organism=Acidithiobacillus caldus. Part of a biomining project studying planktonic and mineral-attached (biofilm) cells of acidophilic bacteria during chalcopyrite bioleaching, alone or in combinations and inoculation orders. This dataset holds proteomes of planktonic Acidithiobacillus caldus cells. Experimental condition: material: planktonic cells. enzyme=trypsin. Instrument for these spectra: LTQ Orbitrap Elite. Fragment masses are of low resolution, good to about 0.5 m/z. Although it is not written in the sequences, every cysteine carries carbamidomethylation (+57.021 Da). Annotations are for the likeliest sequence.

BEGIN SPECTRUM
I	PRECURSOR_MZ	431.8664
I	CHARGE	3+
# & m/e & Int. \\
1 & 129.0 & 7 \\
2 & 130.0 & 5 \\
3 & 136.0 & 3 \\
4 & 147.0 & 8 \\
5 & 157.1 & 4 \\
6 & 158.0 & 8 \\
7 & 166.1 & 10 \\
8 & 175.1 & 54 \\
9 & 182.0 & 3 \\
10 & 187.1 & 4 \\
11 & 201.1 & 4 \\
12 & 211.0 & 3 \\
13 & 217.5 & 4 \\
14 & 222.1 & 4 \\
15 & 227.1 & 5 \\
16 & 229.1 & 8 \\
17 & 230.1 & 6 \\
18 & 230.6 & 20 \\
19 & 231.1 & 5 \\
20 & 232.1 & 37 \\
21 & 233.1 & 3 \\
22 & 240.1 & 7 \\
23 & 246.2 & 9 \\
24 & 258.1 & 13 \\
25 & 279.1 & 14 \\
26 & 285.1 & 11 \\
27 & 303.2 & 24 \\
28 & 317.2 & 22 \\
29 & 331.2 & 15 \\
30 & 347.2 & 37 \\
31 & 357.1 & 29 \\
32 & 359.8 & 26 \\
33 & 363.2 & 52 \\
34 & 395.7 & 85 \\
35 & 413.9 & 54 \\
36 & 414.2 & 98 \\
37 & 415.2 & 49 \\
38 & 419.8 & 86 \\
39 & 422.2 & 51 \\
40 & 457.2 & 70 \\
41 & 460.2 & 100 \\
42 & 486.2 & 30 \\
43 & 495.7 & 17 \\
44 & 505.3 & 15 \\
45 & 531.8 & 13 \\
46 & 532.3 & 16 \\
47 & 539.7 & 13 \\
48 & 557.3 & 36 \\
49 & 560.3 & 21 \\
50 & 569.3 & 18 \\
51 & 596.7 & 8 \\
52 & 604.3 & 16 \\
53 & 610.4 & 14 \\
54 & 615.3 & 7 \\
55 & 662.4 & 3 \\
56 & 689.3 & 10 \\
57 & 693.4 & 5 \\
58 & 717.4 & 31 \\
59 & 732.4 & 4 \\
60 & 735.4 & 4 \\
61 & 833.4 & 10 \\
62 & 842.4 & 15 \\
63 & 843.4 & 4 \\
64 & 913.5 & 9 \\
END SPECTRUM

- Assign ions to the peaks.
  y1-18 (157.1) | y1-17 (158.0) | y1 (175.1) | y3^2 (182.0) | y4^2 (217.5) | y2 (232.1) | b6^2 (317.2) | y6^2 or y9^3 (331.2) | b4-18 (357.1) | y10^3 (359.8) | y3 (363.2) | b9-18^2 (457.2) | y8^2 (460.2) | b5-18 (486.2) | y9^2 (495.7) | y5 (505.3) | b10^2 (531.8) | y10^2 (539.7) | b11^2 (560.3) | b6-18 (615.3) | b8-18 (842.4) | b8-18 isotope (843.4) | b9-18 (913.5)

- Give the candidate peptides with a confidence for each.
  1. ESSAEERAAMGR, near certain, 99%